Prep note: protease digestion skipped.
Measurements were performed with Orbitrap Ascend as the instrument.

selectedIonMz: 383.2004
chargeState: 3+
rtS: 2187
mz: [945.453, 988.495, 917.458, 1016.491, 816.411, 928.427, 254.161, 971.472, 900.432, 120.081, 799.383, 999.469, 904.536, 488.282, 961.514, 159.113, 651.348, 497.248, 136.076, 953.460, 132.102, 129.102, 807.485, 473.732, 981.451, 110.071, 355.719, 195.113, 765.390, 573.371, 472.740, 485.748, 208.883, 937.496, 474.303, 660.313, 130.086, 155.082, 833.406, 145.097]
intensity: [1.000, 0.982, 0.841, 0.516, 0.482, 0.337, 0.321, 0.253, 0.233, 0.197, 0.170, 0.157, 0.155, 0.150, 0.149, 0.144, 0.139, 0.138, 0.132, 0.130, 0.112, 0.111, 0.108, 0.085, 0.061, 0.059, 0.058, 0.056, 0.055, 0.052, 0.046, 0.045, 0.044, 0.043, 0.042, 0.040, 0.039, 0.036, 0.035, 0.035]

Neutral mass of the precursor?
1146.579 Da, from (m/z − 1.00728) × 3.

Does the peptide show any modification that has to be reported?
Modifications to report: none.

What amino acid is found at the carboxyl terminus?
Leucine or isoleucine, symbol L/I.

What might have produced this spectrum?
RPENYREAL - 0.99

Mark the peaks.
{"132.102": "y1", "136.076": "immonium Y", "254.161": "b2", "488.282": "y4", "497.248": "b4", "651.348": "y5", "660.313": "b5", "765.390": "y6", "799.383": "b6-17", "816.411": "b6", "917.458": "a7", "928.427": "b7-17", "945.453": "b7", "988.495": "a8", "999.469": "b8-17", "1016.491": "b8"}